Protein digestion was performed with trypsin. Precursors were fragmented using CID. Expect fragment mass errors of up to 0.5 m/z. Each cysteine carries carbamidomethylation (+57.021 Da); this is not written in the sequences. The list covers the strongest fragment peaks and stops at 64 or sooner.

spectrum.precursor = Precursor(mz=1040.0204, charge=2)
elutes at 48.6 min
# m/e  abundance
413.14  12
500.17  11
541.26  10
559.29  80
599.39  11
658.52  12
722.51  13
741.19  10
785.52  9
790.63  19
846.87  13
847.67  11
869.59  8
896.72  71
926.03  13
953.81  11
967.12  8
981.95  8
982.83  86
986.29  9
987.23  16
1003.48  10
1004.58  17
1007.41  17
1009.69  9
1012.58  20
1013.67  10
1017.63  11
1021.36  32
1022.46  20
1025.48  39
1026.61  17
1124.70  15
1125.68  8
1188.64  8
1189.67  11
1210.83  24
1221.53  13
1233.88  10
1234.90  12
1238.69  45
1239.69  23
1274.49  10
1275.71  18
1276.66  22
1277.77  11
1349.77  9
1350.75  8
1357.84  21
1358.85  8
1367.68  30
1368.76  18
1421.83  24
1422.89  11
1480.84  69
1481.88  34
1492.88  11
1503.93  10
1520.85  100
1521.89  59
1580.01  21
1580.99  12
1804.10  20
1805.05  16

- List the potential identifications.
  DGDVLVLENVRFYPGEEK (99%)

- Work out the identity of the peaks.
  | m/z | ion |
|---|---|
| 559.29 | y5 |
| 722.51 | y6 |
| 869.59 | y7 |
| 1025.48 | y8 |
| 1124.70 | y9 |
| 1238.69 | y10 |
| 1367.68 | y11 |
| 1480.84 | y12 |
| 741.19 | y12++ |
| 1580.01 | y13 |
| 790.63 | y13++ |
| 896.72 | y15++ |
| 982.83 | y17++ |
| 500.17 | b5 |
| 599.39 | b6 |
| 1210.83 | b11 |
| 1357.84 | b12 |
| 1520.85 | b13 |
| 1804.10 | b16 |
| 967.12 | b17++ |
| 541.26 | y5-H2O |
| 1349.77 | y11-H2O |
| 1503.93 | b13-NH3 |
| 1492.88 | a13 |
| 1026.61 | y8 isotope |
| 1125.68 | y9 isotope |
| 1239.69 | y10 isotope |
| 1358.85 | b12 isotope |
| 1368.76 | y11 isotope |
| 1481.88 | y12 isotope |
| 1521.89 | b13 isotope |
| 1580.99 | y13 isotope |
| 1805.05 | b16 isotope |

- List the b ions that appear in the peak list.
  b5, b6, b11, b12, b13, b16 and b17.